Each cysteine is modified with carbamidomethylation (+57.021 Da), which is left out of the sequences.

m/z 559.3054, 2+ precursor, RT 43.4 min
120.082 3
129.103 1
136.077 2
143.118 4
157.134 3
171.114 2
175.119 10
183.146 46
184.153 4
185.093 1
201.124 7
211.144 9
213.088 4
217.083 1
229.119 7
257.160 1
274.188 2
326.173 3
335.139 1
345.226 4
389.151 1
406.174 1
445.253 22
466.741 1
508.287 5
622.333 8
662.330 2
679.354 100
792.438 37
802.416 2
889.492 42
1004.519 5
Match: IDPIGNYAVR, 0.99
PTMs: none; Matched intensity: 81%; Bond coverage: 9 of 9; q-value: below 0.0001; Order not shown by the fragments: none
Peak annotations: immonium Y 136.077 | int IG-CO 143.118 | int IG 171.114 | y1 175.119 | int DP-CO 185.093 | a2 201.124 | int PI 211.144 | int DP 213.088 | b2 229.119 | y2-NH3 257.160 | y2 274.188 | b3 326.173 | y3 345.226 | int GNYA 406.174 | y8++ 445.253 | y4 508.287 | y5 622.333 | y6-NH3 662.330 | y6 679.354 | y7 792.438 | y8 889.492 | y9 1004.519

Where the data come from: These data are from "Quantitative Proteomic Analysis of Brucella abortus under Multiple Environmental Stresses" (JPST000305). Sample from Brucella abortus. Experimental condition: strain: 104-M; material: cells. The peptides come from proteins digested with trypsin. Instrument = Q Exactive.